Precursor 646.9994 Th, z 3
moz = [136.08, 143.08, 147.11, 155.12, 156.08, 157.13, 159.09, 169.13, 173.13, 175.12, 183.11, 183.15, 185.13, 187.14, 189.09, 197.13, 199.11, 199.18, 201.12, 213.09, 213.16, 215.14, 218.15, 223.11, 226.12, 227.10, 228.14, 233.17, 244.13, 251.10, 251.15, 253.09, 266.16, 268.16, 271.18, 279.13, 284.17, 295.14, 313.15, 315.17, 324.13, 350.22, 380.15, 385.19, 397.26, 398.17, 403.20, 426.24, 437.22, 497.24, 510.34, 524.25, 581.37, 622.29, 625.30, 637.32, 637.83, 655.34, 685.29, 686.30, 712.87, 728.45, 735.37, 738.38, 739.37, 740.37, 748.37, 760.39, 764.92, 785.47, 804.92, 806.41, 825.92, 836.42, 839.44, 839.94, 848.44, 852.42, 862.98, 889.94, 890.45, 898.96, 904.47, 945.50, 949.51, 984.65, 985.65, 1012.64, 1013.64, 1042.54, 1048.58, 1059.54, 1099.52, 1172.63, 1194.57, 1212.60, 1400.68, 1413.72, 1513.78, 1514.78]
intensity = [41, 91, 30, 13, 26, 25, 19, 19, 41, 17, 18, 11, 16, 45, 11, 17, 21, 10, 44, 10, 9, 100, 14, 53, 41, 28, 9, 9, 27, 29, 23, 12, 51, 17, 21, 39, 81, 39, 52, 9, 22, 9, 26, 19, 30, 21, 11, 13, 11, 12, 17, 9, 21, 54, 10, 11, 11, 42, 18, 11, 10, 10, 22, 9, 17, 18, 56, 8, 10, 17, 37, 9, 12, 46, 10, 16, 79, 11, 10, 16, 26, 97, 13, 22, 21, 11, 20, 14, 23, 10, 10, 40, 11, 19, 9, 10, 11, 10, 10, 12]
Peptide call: [Carbamyl]-VTSIADHLNC[Carbamidomethyl]GFALIHK [90%]
Mods: carbamylation on the N-terminus and carbamidomethylation on C10; Monoisotopic mass: 1937.9782 Da; Mass error: -0.9 ppm; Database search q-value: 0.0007; Source protein: ribose-phosphate diphosphokinase (NEMVEDRAFT_v1g180130, A7RNC7); Neutral mass: 1937.976 Da; Residues whose order the peaks leave open: G11-F12
Identified fragments: 143.08 is b1, 147.11 is y1, 226.12 is b2-H2O, 244.13 is b2, 266.16 is y2-H2O, 284.17 is y2, 313.15 is b3-H2O, 324.13 is internal-ADH, 397.26 is y3, 426.24 is b4-H2O, 510.34 is y4, 581.37 is y5, 655.34 is y11++, 712.87 is y12++, 739.37 is y13-H2O++, 748.37 is y13++, 785.47 is y7, 804.92 is y14++, 848.44 is y15++, 890.45 is y16-NH3++, 898.96 is y16++, 945.50 is y8, 1059.54 is y9, 1172.63 is y10

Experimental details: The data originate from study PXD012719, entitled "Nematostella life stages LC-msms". Sample: Nematostella vectensis. The digest was prepared with trypsin. Spectra were recorded on Q Exactive using HCD fragmentation.